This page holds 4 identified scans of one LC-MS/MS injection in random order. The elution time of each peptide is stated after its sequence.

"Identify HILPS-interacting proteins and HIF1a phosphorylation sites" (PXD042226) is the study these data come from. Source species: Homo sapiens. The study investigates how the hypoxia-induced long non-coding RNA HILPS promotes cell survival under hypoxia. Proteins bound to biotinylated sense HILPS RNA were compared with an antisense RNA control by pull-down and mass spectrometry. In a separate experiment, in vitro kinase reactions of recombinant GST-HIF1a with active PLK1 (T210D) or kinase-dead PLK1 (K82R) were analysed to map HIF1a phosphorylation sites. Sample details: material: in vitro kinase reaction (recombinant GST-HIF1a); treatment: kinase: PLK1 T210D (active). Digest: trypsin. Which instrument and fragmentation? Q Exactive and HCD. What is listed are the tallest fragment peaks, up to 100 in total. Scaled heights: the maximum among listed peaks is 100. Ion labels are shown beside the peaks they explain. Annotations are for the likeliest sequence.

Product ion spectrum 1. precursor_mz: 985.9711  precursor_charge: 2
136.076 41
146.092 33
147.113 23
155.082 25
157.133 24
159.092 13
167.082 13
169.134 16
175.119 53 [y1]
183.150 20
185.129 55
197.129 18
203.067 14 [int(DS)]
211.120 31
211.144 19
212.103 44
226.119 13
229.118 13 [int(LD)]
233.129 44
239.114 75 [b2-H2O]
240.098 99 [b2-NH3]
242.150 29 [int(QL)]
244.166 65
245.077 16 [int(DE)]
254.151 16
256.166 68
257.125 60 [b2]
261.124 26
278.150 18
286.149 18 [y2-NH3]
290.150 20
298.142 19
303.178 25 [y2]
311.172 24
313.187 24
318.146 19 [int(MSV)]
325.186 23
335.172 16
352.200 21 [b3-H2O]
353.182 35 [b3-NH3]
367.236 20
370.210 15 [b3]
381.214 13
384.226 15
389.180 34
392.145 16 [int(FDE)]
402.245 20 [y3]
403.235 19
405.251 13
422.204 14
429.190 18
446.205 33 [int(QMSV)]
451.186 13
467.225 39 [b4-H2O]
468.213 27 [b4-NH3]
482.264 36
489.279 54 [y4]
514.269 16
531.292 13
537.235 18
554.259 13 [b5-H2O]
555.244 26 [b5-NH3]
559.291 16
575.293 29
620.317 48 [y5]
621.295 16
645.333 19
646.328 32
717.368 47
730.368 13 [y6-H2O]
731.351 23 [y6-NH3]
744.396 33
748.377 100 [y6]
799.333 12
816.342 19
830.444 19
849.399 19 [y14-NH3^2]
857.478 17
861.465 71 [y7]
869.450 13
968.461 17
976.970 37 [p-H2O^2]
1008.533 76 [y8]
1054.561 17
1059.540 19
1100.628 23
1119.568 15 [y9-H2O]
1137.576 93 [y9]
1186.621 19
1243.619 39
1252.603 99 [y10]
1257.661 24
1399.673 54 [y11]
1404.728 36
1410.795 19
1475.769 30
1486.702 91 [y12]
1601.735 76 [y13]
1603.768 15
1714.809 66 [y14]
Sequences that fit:
  QQLDSFDEFIQMSVQR	almost certain, 99%
Probably co-isolated: IAALQAFADQLIAAGHYAK, charge 2, m/z 986.54; its peaks: y1 147.113 | b2 185.129 | b3 256.166 | y3 381.214 | y5 575.293 | y6 646.328 | y7 717.368 | y11 1186.621 | y12 1257.661 | y13 1404.728 | y14 1475.769
RT (min): 59.9

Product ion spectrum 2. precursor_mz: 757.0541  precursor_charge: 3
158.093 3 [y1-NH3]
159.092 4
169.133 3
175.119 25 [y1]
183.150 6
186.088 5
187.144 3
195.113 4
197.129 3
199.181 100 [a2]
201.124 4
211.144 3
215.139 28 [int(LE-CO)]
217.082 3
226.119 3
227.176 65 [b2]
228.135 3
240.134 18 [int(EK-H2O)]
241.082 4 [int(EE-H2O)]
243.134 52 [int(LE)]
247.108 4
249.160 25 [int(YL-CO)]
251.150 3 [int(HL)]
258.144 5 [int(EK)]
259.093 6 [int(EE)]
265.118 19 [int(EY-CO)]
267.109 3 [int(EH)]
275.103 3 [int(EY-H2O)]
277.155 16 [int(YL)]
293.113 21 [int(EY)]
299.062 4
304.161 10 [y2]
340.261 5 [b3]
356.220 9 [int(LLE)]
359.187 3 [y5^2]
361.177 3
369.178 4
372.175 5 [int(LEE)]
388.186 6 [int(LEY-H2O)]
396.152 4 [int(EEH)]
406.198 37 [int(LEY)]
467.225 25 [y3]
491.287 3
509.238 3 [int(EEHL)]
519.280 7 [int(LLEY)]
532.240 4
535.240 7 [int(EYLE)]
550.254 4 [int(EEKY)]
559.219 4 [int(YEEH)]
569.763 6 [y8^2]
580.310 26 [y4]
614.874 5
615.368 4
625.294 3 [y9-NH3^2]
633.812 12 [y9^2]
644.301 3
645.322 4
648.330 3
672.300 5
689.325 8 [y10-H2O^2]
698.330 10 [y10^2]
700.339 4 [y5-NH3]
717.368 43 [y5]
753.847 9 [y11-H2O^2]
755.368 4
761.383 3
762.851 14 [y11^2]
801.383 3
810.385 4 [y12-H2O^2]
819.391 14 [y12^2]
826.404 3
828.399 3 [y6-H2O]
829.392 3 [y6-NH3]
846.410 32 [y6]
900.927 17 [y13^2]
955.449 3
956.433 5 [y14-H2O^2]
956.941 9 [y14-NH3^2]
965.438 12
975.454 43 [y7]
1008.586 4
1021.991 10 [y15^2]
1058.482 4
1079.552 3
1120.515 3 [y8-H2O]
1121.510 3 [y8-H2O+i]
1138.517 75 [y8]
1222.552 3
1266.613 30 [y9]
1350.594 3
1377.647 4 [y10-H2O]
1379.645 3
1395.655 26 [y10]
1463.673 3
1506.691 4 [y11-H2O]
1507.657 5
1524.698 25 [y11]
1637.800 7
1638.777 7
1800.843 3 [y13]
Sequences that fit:
  LLLEYLEEKYEEHLYER	almost certain, 99%
RT (min): 54.1

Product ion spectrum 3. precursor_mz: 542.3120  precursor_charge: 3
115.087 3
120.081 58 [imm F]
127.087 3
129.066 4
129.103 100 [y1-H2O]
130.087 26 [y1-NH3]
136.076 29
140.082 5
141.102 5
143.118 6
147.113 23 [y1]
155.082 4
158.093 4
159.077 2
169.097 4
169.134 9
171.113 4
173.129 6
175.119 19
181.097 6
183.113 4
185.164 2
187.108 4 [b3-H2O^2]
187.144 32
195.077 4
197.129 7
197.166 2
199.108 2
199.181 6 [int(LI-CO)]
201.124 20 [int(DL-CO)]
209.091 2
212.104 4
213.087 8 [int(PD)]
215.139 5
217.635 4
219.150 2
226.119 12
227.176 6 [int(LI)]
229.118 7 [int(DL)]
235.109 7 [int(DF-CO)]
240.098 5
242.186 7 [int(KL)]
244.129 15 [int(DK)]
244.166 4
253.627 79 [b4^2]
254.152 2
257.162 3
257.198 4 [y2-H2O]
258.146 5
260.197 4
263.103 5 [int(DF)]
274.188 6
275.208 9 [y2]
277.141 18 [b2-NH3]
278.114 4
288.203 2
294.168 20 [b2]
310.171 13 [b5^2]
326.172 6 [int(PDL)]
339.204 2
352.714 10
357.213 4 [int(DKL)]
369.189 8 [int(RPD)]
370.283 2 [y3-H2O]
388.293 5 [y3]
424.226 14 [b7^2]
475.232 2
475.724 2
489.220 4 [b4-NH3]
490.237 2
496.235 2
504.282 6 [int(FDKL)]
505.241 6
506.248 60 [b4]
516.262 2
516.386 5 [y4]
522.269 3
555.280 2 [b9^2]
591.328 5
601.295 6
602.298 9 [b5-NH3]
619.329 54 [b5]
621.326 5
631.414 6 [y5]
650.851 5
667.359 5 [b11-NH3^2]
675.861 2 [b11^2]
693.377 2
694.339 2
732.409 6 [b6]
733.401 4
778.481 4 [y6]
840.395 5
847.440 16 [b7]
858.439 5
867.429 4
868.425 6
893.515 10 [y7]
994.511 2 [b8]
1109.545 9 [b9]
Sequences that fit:
  HRPDLIDFDKLKK	almost certain, 99%
RT (min): 24.4

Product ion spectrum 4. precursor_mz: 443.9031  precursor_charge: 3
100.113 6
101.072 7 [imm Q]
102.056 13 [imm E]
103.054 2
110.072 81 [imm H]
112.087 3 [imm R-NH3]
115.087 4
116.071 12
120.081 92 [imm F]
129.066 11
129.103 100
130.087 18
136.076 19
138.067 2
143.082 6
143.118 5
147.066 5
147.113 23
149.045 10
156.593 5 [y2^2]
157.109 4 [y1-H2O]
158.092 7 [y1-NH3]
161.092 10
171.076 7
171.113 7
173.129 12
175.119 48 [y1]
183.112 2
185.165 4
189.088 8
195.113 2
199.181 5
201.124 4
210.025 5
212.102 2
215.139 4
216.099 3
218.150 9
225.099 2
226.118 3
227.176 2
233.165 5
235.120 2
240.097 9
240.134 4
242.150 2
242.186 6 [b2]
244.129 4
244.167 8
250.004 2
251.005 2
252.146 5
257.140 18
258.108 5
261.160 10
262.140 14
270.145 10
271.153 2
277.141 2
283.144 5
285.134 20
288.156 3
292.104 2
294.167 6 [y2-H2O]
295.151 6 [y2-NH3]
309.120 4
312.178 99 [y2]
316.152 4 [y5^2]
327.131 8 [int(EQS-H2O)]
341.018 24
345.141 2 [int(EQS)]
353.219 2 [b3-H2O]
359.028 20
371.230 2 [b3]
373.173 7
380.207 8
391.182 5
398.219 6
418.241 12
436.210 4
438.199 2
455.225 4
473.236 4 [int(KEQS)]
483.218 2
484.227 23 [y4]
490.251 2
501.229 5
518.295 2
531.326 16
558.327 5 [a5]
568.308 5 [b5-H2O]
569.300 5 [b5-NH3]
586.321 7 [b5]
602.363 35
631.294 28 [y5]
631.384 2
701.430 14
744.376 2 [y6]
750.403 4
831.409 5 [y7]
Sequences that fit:
  LKEQSIFGDHR	almost certain, 99%
Probably co-isolated: HFLVEDK, charge 2, m/z 444.24; its peaks: y1 147.113 | y2 262.140 | b2 285.134 | y3 391.182 | b3 398.219 | y4 490.251 | y6 750.403
RT (min): 18.6